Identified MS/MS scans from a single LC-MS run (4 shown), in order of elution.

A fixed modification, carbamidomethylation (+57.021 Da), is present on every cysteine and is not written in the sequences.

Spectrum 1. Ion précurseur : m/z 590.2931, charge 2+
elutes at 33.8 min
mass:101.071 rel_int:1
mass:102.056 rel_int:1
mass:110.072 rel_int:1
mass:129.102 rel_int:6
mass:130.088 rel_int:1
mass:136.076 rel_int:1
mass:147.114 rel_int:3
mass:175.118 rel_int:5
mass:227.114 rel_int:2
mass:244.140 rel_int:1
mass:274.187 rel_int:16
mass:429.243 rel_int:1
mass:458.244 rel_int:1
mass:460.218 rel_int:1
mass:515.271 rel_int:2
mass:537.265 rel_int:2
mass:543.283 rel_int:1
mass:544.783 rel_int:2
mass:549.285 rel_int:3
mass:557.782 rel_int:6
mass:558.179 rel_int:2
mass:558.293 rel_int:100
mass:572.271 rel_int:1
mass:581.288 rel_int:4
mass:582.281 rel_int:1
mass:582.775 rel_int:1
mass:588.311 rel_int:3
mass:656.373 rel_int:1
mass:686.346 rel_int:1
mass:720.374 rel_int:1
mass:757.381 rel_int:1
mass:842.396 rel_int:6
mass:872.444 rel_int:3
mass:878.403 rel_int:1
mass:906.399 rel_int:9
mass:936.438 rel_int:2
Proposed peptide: SRSEM(ox)VAEVR - fairly high, 90%
Molecular formula: C46H82N16O18S
Precursor error: +0.2 ppm
Annotation: 175.118 -> y1; 274.187 -> y2; 720.374 -> y6; 936.438 -> y8; 244.140 -> b2; 460.218 -> b4; 906.399 -> b8; 656.373 -> y6-CH4SO; 872.444 -> y8-CH4SO; 227.114 -> b2-NH3; 842.396 -> b8-CH4SO; 878.403 -> a8; 558.293 -> parent-CH4SO^2; 581.288 -> parent-H2O^2; 102.056 -> E immonium

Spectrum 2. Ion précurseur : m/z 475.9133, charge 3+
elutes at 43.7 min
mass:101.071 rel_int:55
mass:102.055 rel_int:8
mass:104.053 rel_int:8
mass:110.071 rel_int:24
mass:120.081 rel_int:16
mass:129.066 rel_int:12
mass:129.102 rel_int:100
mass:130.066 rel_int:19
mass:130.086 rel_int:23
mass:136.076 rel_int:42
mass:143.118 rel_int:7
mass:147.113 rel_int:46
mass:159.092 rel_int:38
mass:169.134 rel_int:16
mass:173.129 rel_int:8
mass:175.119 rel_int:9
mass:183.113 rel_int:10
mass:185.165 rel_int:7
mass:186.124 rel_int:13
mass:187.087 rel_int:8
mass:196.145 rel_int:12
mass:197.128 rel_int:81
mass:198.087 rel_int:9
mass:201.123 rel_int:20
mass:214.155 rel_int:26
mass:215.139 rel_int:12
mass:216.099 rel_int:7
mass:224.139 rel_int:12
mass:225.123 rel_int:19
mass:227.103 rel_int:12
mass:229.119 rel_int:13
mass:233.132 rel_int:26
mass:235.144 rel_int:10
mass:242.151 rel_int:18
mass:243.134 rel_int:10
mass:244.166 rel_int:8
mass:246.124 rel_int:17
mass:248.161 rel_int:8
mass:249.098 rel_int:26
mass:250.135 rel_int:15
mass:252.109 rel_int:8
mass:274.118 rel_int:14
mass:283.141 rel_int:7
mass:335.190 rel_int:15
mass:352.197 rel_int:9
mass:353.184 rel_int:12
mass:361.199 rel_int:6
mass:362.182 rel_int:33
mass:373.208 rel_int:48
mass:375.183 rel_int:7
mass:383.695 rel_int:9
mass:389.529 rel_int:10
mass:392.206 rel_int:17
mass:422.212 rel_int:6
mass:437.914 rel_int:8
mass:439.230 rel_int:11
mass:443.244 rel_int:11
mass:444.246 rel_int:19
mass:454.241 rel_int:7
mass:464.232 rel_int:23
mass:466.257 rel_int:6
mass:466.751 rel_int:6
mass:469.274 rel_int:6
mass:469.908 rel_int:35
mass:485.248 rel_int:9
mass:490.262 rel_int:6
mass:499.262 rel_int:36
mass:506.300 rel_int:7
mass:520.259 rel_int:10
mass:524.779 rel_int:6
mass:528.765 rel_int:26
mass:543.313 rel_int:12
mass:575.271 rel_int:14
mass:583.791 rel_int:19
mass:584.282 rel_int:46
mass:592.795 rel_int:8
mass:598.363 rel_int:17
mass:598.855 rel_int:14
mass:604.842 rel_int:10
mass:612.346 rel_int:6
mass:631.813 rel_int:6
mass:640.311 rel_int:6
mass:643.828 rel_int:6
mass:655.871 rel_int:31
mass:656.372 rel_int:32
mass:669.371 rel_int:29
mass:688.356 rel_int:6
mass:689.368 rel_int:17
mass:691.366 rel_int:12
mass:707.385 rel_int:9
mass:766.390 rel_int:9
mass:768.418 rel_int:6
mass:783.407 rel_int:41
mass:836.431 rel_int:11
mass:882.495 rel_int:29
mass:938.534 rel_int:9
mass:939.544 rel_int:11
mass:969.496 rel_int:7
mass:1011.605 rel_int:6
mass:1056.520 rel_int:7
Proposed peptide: QLQSWNGLHNTK - high, 99%
Molecular formula: C62H96N20O19
Precursor error: +1.4 ppm
Annotation: 147.113 -> y1; 248.161 -> y2; 499.262 -> y4; 250.135 -> y4^2; 612.346 -> y5; 669.371 -> y6; 335.190 -> y6^2; 783.407 -> y7; 392.206 -> y7^2; 969.496 -> y8; 485.248 -> y8^2; 1056.520 -> y9; 528.765 -> y9^2; 592.795 -> y10^2; 242.151 -> b2; 640.311 -> b11^2; 129.102 -> y1-H2O; 130.086 -> y1-NH3; 766.390 -> y7-NH3; 383.695 -> y7-NH3^2; 520.259 -> y9-NH3^2; 583.791 -> y10-H2O^2; 584.282 -> y10-NH3^2; 224.139 -> b2-H2O; 225.123 -> b2-NH3; 352.197 -> b3-H2O; 353.184 -> b3-NH3; 439.230 -> b4-H2O; 101.071 -> a1; 214.155 -> a2; 469.908 -> parent-H2O^3; 422.212 -> internal-NGLH; 110.071 -> H immonium; 159.092 -> W immonium
Probably co-isolated: LDGKKPEIGIPEK (3+, m/z 475.28): 229.119 -> b2; 373.208 -> y3; 543.313 -> y5; 882.495 -> y8; 938.534 -> b9

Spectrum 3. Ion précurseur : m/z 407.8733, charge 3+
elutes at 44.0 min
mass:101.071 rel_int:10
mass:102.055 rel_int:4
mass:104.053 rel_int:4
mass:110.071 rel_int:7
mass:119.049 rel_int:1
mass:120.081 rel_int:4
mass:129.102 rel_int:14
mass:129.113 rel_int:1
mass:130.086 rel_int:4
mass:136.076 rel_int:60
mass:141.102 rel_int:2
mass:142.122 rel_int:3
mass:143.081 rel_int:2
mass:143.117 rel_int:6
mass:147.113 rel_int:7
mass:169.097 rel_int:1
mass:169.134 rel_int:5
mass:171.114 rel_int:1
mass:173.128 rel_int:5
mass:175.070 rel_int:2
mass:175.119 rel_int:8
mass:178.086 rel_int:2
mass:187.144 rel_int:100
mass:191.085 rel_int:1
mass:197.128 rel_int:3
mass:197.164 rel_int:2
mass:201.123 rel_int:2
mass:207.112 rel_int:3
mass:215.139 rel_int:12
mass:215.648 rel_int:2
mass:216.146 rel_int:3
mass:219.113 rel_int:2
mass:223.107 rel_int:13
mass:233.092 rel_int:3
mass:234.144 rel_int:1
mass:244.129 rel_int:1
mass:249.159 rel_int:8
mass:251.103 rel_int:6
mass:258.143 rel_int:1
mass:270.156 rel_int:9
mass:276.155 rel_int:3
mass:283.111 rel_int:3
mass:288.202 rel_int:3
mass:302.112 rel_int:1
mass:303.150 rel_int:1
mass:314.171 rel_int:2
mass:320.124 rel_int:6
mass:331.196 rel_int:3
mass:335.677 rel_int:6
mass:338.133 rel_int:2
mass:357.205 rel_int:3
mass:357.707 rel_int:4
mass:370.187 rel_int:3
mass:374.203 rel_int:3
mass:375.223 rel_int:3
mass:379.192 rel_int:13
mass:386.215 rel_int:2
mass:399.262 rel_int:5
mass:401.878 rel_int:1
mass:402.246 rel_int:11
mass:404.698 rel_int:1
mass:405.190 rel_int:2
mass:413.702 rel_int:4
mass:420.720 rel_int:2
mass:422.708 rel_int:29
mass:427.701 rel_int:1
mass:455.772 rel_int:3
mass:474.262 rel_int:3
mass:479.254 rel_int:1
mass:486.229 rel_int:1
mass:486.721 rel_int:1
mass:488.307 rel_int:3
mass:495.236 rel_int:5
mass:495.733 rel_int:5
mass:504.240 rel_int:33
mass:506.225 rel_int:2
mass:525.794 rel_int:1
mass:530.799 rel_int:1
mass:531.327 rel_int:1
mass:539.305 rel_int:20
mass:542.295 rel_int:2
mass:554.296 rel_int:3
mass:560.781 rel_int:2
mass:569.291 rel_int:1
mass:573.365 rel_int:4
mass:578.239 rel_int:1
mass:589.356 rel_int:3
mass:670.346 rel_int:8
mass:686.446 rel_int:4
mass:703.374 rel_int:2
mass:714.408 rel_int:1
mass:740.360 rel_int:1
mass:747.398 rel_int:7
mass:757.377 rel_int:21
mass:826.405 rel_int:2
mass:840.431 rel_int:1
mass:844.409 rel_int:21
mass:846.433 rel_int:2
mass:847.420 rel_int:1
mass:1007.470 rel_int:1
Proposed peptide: TLYSSMHNIR - high, 99%
Molecular formula: C52H84N16O16S
Precursor error: +0.7 ppm
Source protein: Alanine dehydrogenase (ald, A0A6N2W618)
Annotation: 175.119 -> y1; 288.202 -> y2; 402.246 -> y3; 539.305 -> y4; 270.156 -> y4^2; 670.346 -> y5; 335.677 -> y5^2; 757.377 -> y6; 379.192 -> y6^2; 844.409 -> y7; 422.708 -> y7^2; 1007.470 -> y8; 504.240 -> y8^2; 560.781 -> y9^2; 215.139 -> b2; 370.187 -> y6-H2O^2; 826.405 -> y7-H2O; 413.702 -> y7-H2O^2; 495.236 -> y8-H2O^2; 197.128 -> b2-H2O; 187.144 -> a2; 175.070 -> internal-SS; 223.107 -> internal-YS-CO; 233.092 -> internal-YS-H2O; 251.103 -> internal-YS; 320.124 -> internal-YSS-H2O; 338.133 -> internal-YSS; 104.053 -> M immonium; 110.071 -> H immonium; 129.113 -> R immonium; 136.076 -> Y immonium

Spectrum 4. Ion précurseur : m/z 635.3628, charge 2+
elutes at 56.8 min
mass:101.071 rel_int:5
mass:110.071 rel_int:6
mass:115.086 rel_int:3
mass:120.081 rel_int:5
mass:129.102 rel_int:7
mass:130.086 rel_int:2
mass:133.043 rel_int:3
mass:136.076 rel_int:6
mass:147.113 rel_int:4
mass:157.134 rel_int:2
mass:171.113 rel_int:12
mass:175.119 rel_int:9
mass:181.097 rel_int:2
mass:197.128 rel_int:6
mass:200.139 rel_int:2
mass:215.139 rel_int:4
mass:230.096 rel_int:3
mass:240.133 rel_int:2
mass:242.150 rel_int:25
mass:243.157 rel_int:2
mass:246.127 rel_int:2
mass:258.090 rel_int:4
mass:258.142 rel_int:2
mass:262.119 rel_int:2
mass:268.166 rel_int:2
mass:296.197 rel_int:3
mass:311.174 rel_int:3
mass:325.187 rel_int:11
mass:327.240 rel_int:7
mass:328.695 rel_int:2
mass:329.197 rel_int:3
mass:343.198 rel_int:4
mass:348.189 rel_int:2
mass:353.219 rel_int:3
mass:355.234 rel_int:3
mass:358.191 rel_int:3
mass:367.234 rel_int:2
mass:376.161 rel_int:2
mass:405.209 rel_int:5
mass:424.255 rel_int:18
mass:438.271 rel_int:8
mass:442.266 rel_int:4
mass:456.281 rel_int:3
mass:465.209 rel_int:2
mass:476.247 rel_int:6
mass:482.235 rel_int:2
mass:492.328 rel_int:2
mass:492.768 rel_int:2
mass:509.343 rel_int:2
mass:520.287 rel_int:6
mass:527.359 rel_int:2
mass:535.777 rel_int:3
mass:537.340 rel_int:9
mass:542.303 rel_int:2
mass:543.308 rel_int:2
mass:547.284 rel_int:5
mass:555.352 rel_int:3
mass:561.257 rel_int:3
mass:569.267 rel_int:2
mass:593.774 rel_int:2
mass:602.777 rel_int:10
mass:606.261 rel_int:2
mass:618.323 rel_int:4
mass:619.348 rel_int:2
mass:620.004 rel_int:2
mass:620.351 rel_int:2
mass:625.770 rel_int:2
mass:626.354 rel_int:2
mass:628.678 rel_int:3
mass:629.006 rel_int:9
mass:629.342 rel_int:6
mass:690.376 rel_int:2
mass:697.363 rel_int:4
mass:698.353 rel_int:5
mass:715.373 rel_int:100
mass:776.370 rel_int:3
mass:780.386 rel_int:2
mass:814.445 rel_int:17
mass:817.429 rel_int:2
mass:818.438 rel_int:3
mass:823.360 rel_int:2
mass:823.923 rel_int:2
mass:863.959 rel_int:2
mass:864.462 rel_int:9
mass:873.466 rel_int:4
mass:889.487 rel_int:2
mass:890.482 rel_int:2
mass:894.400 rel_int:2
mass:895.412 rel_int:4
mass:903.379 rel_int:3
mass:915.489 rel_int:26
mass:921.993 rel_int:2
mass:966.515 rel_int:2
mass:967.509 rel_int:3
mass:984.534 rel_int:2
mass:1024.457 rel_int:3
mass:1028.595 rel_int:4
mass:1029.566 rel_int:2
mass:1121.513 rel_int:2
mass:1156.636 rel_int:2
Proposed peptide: LGALTVPAAAGNSK - high, 99%
Molecular formula: C55H96N16O18
Precursor error: +1.7 ppm
Annotation: 147.113 -> y1; 348.189 -> y3; 405.209 -> y4; 476.247 -> y5; 547.284 -> y6; 618.323 -> y7; 715.373 -> y8; 358.191 -> y8^2; 814.445 -> y9; 915.489 -> y10; 1156.636 -> y13; 171.113 -> b2; 242.150 -> b3; 355.234 -> b4; 456.281 -> b5; 555.352 -> b6; 129.102 -> y1-H2O; 130.086 -> y1-NH3; 697.363 -> y8-H2O; 698.353 -> y8-NH3; 438.271 -> b5-H2O; 537.340 -> b6-H2O; 327.240 -> a4; 527.359 -> a6; 626.354 -> parent-H2O^2; 197.128 -> internal-VP; 215.139 -> internal-LT; 240.133 -> internal-PAA; 268.166 -> internal-VPA; 311.174 -> internal-PAAA; 343.198 -> internal-GALT; 482.235 -> internal-PAAAGN

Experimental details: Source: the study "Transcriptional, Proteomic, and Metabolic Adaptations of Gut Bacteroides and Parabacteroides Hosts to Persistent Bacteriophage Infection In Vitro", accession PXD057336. The peptides come from proteins digested with trypsin. For these measurements the instrument was Orbitrap Exploris 480 and fragmentation was done by HCD.